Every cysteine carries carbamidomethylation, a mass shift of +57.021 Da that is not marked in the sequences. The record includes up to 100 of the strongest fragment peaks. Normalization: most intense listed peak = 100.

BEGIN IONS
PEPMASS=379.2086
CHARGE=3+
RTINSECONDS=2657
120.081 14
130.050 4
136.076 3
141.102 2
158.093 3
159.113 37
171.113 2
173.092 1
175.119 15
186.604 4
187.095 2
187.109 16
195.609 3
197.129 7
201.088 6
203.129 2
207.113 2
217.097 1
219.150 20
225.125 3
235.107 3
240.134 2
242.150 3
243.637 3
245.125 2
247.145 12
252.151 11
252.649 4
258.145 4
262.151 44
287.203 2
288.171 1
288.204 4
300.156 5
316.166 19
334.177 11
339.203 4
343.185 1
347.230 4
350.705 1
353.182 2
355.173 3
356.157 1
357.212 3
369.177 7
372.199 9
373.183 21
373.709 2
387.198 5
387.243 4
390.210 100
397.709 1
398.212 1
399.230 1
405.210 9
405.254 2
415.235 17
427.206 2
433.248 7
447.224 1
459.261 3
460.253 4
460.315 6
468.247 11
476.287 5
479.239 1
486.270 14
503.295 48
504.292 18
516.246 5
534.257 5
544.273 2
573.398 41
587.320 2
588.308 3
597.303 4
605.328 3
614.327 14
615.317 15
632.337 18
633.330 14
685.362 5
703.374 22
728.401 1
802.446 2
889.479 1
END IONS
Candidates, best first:
#1 VFSVAELQSR (confident)
Formula: C50H82N14O16
Monoisotopic mass: 1134.6033 Da
Mass error: +0.6 ppm
From protein: Trafficking protein particle complex subunit 5 (TRAPPC5, Q8IUR0)
Residues: 44-53
Measured neutral mass: 1134.604 Da
Residues the ladder does not order: V1-F2
Fragment assignments:
175.119  y1
262.151  y2
390.210  y3
195.609  y3^2
503.295  y4
252.151  y4^2
632.337  y5
703.374  y6
802.446  y7
889.479  y8
247.145  b2
334.177  b3
433.248  b4
633.330  b6
158.093  y1-NH3
245.125  y2-NH3
372.199  y3-H2O
373.183  y3-NH3
186.604  y3-H2O^2
187.095  y3-NH3^2
243.637  y4-NH3^2
614.327  y5-H2O
685.362  y6-H2O
343.185  y6-H2O^2
316.166  b3-H2O
415.235  b4-H2O
486.270  b5-H2O
615.317  b6-H2O
728.401  b7-H2O
219.150  a2
405.254  a4
605.328  a6
159.113  SV-CO internal
171.113  VA internal
173.092  AE-CO internal
187.109  SV internal
201.088  AE internal
207.113  FS-CO internal
217.097  FS-H2O internal
235.107  FS internal
240.134  SVA-H2O internal
242.150  LQ internal
258.145  SVA internal
300.156  VAE internal
120.081  imm. F

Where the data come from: Sample organism: Homo sapiens. Protein cleavage by trypsin. Fragmentation was done with HCD.